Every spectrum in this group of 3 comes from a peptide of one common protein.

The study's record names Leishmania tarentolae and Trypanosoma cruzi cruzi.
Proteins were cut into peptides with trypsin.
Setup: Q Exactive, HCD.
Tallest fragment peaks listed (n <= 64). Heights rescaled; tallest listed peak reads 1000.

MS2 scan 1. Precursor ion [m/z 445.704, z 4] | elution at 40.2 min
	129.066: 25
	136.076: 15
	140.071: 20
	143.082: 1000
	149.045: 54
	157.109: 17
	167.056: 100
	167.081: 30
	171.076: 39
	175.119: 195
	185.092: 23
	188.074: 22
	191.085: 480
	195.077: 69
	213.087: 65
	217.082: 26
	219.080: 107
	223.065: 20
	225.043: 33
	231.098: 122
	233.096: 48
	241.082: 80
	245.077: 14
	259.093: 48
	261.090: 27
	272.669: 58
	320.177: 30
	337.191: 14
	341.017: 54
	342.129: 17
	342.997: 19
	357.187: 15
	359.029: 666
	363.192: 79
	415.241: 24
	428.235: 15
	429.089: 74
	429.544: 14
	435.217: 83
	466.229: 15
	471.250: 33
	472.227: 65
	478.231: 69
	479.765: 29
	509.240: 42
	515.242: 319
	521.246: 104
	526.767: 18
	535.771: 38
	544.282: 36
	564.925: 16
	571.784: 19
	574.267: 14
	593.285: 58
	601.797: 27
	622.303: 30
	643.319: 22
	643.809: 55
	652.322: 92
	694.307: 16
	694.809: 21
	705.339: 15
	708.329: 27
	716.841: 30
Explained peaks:
191.085,a2
175.119,y1
219.080,b2
521.246,y12+++
652.322,y10++
435.217,y10+++
363.192,y8+++
478.231,y11+++
272.669,y4++
593.285,y9-NH3++
643.809,y10-NH3++
535.771,y8-NH3++
544.282,y8++
471.250,y7-NH3++
320.177,y7+++
716.841,y11++
479.765,y7++
601.797,y9++
708.329,y11-NH3++
415.241,y6++
643.319,y10-H2O++
157.109,y1-H2O
564.925,y13+++
428.235,y3-NH3
337.191,y5++
Best match: SMEETDEEREVNRR
Match probability: 99%

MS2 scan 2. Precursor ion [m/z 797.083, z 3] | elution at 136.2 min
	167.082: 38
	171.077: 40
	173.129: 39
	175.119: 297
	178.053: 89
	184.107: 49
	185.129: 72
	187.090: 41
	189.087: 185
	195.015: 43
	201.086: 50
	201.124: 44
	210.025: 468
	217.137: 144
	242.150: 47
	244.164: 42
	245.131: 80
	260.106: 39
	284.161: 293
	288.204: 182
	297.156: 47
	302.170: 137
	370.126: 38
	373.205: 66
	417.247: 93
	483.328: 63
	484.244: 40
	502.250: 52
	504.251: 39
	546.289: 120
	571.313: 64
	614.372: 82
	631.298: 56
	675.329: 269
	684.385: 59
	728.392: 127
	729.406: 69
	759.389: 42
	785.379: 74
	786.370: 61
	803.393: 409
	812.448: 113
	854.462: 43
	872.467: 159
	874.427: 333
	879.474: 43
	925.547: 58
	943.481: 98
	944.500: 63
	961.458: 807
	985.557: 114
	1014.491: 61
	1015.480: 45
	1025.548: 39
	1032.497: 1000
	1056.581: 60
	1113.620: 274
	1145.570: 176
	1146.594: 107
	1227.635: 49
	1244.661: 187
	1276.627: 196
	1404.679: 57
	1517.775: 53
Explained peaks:
1032.497,y9
961.458,y8
803.393,y6
874.427,y7
175.119,y1
284.161,b3-H2O
1113.620,b10
675.329,y5
1276.627,y11
1244.661,b11
189.087,b2
288.204,y2
1145.570,y10
872.467,b8
217.137,internal-MI-CO
302.170,b3
546.289,y4
985.557,b9
417.247,y3
245.131,internal-MI
785.379,y6-H2O
185.129,internal-LA
373.205,b4
944.500,y16++
483.328,internal-KLLQ
1014.491,y9-H2O
786.370,y6-NH3
1404.679,y12
631.298,b6
1517.775,y13
502.250,b5
201.086,internal-AE
1227.635,b11-NH3
242.150,internal-LQ
1015.480,y9-NH3
201.124,internal-SL
854.462,b8-H2O
759.389,b7
484.244,b5-H2O
171.077,b2-H2O
173.129,internal-SL-CO
260.106,internal-QM
Best match: TSLAEEKLLQMIASAQEEELR
Match probability: 99%

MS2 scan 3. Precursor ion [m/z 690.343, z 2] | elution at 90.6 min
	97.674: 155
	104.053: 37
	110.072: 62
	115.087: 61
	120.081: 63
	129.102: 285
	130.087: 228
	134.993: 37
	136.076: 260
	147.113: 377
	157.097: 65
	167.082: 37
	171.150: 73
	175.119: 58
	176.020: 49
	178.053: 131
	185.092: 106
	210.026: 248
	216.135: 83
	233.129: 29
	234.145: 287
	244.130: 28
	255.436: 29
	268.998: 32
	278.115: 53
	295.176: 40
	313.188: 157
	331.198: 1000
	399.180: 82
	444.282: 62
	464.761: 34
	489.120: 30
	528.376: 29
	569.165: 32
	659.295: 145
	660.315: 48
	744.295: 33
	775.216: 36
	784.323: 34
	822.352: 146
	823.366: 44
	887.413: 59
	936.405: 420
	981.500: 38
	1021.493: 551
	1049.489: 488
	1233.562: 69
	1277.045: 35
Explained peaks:
331.198,y3
1021.493,a8
1049.489,b8
936.405,b7
147.113,y1
234.145,y2
129.102,y1-H2O
136.076,Imm-Y
130.087,y1-NH3
313.188,y3-H2O
822.352,b6
659.295,b5
185.092,internal-PS
216.135,y2-H2O
399.180,b3
1233.562,b10
157.097,internal-PS-CO
444.282,y4
278.115,internal-YN
981.500,y8
104.053,Imm-M
167.082,internal-PS-H2O
Best match: (pyro)-QMRPYYNLPSK
Match probability: 99%

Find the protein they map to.
Uncharacterized protein (LtaPh_3535400, A0A640KU25, Leishmania tarentolae).

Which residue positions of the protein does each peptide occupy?
QMRPYYNLPSK (11-21), TSLAEEKLLQMIASAQEEELR (222-242), SMEETDEEREVNRR (274-287).

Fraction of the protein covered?
In residues: 46 of 440, or 10%.